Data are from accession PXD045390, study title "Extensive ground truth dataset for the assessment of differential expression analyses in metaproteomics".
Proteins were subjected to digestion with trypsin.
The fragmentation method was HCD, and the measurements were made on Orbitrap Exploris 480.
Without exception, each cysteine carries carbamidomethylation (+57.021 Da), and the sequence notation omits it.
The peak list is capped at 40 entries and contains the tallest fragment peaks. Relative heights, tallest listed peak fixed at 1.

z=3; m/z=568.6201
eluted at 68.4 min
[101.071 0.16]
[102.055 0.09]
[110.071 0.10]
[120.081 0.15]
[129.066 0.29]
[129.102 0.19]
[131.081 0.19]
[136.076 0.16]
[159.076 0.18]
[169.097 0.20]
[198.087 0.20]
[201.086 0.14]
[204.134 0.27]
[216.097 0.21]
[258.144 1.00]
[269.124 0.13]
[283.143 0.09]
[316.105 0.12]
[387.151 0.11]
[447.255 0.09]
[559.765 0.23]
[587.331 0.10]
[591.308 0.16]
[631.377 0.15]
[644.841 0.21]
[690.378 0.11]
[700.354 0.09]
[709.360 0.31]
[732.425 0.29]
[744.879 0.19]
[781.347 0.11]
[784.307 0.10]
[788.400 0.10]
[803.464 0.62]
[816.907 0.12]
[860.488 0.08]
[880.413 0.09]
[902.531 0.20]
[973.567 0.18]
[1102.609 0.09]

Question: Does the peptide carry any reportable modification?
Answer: No reportable modification.

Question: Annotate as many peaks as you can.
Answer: y2 +GK at 204.134, y4 +KD at 447.255, y6 +AL at 631.377, y7 +T at 732.425, y8 +A at 803.464, y9 +V at 902.531, y10 +A at 973.567, y11 +E at 1102.609, y12^2+ +A at 587.331, y13^2+ +D at 644.841, y14^2+ +E at 709.360, y15^2+ +A at 744.879, y16^2+ +S at 788.400, y17^2+ +G at 816.907, b2 +AG at 129.066, b3 +S at 216.097, y1-H2O at 129.102, y14-H2O^2+ at 700.354, b3-H2O at 198.087, b4-H2O at 269.124, b9-H2O at 784.307, a2 at 101.071, int SA-CO at 131.081, int SA at 159.076, int AE at 201.086, int AEDA at 387.151, immonium E at 102.055

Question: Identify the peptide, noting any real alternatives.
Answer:
- AGSAEDAEAVATALKDGK [0.99]

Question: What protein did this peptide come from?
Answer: Leu/Ile/Val-binding protein BraC3 (braC3, Q1MDE9, Rhizobium johnstonii), residues 314 to 331 (shared; other genes: 3).

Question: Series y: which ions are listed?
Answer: y2, y4, y6, y7, y8, y9, y10, y11, y12, y13, y14, y15, y16 and y17.

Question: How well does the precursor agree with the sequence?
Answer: A theoretical m/z of 568.6197 puts the error at +0.7 ppm.

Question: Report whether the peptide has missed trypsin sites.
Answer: Yes; the enzyme missed 1, after K15.